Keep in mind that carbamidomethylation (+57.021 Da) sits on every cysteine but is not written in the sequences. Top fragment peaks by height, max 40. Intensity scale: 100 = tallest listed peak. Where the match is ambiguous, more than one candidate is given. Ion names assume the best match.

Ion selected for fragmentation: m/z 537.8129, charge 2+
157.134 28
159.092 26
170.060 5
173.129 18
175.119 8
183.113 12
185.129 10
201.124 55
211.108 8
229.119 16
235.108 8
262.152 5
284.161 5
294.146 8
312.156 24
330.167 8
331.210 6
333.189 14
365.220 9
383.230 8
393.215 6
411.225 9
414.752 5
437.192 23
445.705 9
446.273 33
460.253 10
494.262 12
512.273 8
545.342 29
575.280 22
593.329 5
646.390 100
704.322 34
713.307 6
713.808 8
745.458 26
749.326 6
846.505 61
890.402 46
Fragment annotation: 175.12 (y1 +R), 262.15 (y2 +S), 333.19 (y3 +A), 446.27 (y4 +L), 545.34 (y5 +V), 646.39 (y6 +T), 745.46 (y7 +V), 846.51 (y8 +T), 229.12 (b2 +EV), 330.17 (b3 +T), 414.75 (y8-H2O++), 211.11 (b2-H2O), 312.16 (b3-H2O), 411.23 (b4-H2O), 512.27 (b5-H2O), 201.12 (a2)
Leading candidate: EVTVTVLASR
How sure: 0.99
Other candidates: none
Mods: none; Molecular formula: C46H83N13O16; Calculated mass: 1073.6081 Da; Intensity explained: 55%; Organism: Cricetulus griseus; Observed mass: 1073.611 Da; Order not shown by the fragments: E1-V2
Looks chimeric with: ALWEDEGVR [z=2] - 185.13 (b2), 331.21 (y3), 460.25 (y4), 575.28 (y5), 704.32 (y6), 890.40 (y7)

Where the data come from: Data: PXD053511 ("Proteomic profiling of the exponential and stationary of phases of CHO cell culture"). The sample analysed here came from Cricetulus griseus. Sample details: strain: CHO-K1GS (non-antibody producing); material: cell pellet; medium: CD FortiCHO with 4 mM L-glutamine; treatment: cycloheximide before harvest; dose: 100 µg/ml for 5 min; time: 96 h (exponential phase). The peptides come from proteins digested with trypsin. Fragmentation: HCD; instrument: Orbitrap Eclipse.